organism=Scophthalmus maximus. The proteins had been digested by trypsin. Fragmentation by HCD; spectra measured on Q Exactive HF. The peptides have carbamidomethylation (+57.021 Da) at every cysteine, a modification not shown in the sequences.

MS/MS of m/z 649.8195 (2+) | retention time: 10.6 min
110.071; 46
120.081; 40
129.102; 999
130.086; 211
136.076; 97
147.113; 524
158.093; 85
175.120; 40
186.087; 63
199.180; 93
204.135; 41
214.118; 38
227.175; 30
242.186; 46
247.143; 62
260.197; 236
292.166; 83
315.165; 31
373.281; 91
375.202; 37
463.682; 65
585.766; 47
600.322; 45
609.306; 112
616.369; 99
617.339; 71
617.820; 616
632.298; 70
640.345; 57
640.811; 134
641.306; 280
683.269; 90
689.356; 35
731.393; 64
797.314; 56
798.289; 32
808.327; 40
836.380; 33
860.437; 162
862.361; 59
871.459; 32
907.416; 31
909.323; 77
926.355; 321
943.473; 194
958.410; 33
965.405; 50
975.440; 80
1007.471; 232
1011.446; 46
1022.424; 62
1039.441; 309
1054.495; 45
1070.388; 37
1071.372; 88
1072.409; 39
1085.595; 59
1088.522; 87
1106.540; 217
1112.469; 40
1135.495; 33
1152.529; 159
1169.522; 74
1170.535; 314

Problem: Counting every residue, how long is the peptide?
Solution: Number of residues: 10.

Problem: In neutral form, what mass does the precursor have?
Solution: Applying (m/z − 1.00728) × 2 yields 1297.624 Da.

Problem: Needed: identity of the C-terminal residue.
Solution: The residue is lysine (K).

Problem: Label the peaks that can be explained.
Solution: 129.102 [y1-H2O+] | 617.820 [p-CH4SO++] | 147.113 [y1+] | 926.355 [b7+] | 1170.535 [y9+] | 1039.441 [b8+] | 641.306 [p-NH3++] | 260.197 [y2+] | 1007.471 [y8+] | 1106.540 [y9-CH4SO+] | 130.086 [y1-NH3+] | 943.473 [y8-CH4SO+] | 860.437 [y7+] | 1152.529 [b9+] | 640.811 [p-H2O++] | 616.369 [y5+] | 136.076 [imm. Y] | 199.180 [internal-LL-CO] | 373.281 [y3+] | 683.269 [b5+] | 1088.522 [b9-CH4SO+] | 292.166 [b2+] | 975.440 [b8-CH4SO+] | 909.323 [b7-NH3+] | 463.682 [b7++] | 731.393 [y6+] | 862.361 [b7-CH4SO+] | 797.314 [b6+] | 585.766 [y9++] | 1011.446 [a8+] | 242.186 [y2-H2O+] | 375.202 [b3-CH4SO+] | 1135.495 [b9-NH3+] | 227.175 [internal-LL]

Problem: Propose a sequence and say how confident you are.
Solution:
* KYM[Oxidation]EDNELLK | 0.99

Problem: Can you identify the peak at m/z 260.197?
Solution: The peak at m/z 260.197 belongs to y2+, i.e. the last 2 residues (LK), charge 1+.